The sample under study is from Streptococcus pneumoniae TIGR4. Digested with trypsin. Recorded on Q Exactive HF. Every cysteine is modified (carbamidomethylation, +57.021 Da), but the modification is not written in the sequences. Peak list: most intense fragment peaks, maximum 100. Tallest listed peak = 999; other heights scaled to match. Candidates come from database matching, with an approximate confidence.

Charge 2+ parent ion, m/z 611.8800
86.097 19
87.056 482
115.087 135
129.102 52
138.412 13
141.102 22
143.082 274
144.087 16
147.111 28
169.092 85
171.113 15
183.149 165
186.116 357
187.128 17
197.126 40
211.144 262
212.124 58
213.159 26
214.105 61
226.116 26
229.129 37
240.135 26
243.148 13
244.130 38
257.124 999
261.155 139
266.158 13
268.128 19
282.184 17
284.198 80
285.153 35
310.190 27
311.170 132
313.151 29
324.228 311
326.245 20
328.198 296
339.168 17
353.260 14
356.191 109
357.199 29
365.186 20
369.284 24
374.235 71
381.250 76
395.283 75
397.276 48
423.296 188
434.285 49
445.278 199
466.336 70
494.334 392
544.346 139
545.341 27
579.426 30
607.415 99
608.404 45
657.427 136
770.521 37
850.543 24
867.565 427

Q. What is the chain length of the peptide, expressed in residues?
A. Length: 12 residues.

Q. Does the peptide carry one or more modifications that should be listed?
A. No modifications to list.

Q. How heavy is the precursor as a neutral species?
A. 1221.745 Da [(m/z − 1.00728) × 2].

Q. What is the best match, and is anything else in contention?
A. AANVPIIVAINK
Posterior probability: 99%

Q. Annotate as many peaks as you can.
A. b3 (257.124), immonium N (87.056), y8 (867.565), internal PIIVA (494.334), internal PII (324.228), a4 (328.198), b2 (143.082), internal PI (211.144), y4 (445.278), internal VPII (423.296), internal PI-CO (183.149), y5 (544.346), y2 (261.155), y6 (657.427), a2 (115.087), internal NVP (311.170), b4 (356.191), internal PIIVAI (607.415), internal IVA (284.198), y3 (374.235), y1-H2O (129.102), y8++ (434.285), internal VP (197.126), y2-NH3 (244.130), a3 (229.129), y7 (770.521), internal ANV (285.153), y1 (147.111), internal IV (213.159), y8-NH3 (850.543), internal IIV (326.245), immonium L/I (86.097), b4-NH3 (339.168), b2 13C (144.087), internal VA (171.113)